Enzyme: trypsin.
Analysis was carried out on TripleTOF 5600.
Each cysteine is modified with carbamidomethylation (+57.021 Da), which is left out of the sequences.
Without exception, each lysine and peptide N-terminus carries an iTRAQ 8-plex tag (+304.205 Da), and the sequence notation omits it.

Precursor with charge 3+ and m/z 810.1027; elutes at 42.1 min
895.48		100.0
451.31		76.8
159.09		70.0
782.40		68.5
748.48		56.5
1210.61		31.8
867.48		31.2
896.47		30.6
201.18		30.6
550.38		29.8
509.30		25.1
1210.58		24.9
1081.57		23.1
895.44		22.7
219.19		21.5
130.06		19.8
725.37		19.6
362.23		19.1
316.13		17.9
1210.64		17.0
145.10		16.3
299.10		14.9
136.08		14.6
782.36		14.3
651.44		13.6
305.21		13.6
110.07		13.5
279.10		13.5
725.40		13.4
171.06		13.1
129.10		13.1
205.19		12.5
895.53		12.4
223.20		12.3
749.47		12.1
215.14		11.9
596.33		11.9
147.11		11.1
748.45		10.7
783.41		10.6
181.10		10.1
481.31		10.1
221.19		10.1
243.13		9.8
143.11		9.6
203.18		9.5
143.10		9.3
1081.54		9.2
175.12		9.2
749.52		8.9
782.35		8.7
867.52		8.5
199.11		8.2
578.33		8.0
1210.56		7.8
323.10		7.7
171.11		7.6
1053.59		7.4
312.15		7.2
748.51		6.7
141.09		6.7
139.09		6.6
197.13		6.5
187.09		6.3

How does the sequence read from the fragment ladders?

The precursor appears at m/z 810.1027 with charge 3+; its neutral mass is 2427.286 Da.

y series read C-terminus first; origin at water plus a proton (19.018):
y1 451.31: +432.29 = K(+304.21)
y2 550.38: +99.07 = V
y3 651.44: +101.06 = T
y4 748.48: +97.04 = P
Between the last y ion and the whole peptide (MH+): 1679.81 = an unresolved gap

b-ion ladder, read starting at the N-terminus, from a single proton (1.007):
b1 362.23: +361.22 = G with the terminal +304.21
b2 509.30: +147.07 = F
b3 596.33: +87.03 = S
b4 725.37: +129.04 = E
b5 782.40: +57.03 = G
b6 895.48: +113.08 = L/I
b7 1081.57: +186.09 = W
b8 1210.61: +129.04 = E

The complement of y 748.48 lies 470.21 from b 1210.61: an unresolved gap

So far the sequence reads GFSEGLWE[gap 470.21]PTVK, with masses in place of the unread parts. Mass does not tell L from I, so L stands for either.

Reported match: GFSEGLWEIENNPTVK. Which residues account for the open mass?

470.21 = IENN (calculated 470.213)
Calculated mass 2427.290 Da; observed 2427.286 Da.

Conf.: high, 99%
Interpreted peaks:
895.48	b6
451.31	y1
159.09	immonium W
782.40	b5
748.48	y4
1210.61	b8
867.48	a6
550.38	y2
509.30	b2
1081.57	b7
725.37	b4
362.23	b1
316.13	internal-WE
651.44	y3
305.21	whole tag
215.14	internal-EI-CO
596.33	b3
181.10	internal-PT-H2O
481.31	a2
243.13	internal-EI
199.11	internal-PT
578.33	b3-H2O
171.11	internal-GL